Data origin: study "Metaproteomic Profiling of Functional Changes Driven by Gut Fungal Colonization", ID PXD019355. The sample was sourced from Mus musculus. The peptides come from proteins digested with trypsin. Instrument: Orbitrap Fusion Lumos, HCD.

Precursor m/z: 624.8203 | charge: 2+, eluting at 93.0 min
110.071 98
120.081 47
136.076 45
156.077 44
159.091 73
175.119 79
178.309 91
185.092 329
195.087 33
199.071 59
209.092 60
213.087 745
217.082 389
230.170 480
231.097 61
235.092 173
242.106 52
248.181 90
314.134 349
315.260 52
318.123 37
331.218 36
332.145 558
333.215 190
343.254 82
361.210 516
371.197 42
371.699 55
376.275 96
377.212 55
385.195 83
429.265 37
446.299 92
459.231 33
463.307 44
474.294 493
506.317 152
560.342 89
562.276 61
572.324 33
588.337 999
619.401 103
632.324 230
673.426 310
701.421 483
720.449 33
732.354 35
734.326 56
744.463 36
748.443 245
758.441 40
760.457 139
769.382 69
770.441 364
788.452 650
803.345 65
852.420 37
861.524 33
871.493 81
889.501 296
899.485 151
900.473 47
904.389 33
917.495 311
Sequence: (tmt)-MINLSEPDT - very strong, 99%
Mods: a TMT 6/10/11-plex tag on the N-terminus
Chemical formula: C50[13C]4H90N11[15N]O19S
Error: -0.8 ppm
Explained intensity: 74%
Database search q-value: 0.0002
Cleavage: one end was not made by the enzyme
Order not shown by the fragments: D8-T9
Fragment ions: {"185.09": "internal-PD-CO", "213.09": "internal-PD", "217.08": "y2-H2O", "230.17": "tag ion", "235.09": "y2", "314.13": "y3-H2O", "332.15": "y3", "333.22": "a1", "361.21": "b1", "446.30": "a2", "474.29": "b2", "560.34": "a3", "588.34": "b3", "673.43": "a4", "701.42": "b4", "760.46": "a5", "770.44": "b5-H2O", "788.45": "b5", "889.50": "a6", "899.49": "b6-H2O", "900.47": "b6-NH3", "917.50": "b6"}